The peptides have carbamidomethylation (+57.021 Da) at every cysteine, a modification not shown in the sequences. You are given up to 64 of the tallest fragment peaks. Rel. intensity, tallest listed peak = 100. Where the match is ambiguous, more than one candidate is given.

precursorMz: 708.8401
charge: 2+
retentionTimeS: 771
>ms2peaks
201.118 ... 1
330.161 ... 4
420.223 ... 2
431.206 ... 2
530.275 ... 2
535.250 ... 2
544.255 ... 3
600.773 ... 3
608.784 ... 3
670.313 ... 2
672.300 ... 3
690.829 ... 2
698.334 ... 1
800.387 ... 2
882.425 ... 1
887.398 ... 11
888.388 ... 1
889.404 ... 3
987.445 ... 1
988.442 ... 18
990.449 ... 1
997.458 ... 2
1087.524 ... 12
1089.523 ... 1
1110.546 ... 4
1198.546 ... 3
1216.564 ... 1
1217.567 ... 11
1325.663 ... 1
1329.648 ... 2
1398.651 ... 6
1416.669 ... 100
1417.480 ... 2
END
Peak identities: b2+ at 201.12, b3+ at 330.16, y3+ at 420.22, b5+ at 530.28, y4+ at 535.25, y9++ at 544.26, y10++ at 608.78, y5+ at 672.30, y6+ at 800.39, b8+ at 882.43, y7+ at 887.40, y8+ at 988.44, b9+ at 997.46, y9+ at 1087.52, b10+ at 1110.55, y10-H2O+ at 1198.55, y10+ at 1216.56, y11+ at 1329.65, precursor+ at 1416.67
Assignment: SLEVTSQHDLCK
Estimated probability: 99%
Chemical formula: C58H97N17O22S
Calculated monoisotopic mass: 1415.6715 Da
Error: -4.1 ppm
Intensity explained: 83%
Cleavages seen: 10 of 11
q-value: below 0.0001
Source protein: Uncharacterized protein (PDIGIT_LOCUS8180, A0A9W4XKM2)
Position in protein: 41-52

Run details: This one is from Periconia digitata. Recorded for this sample: strain: Y3 (CNCM I-4278); material: mycelium. The protease used was trypsin. Mass spectrometer used: timsTOF Pro.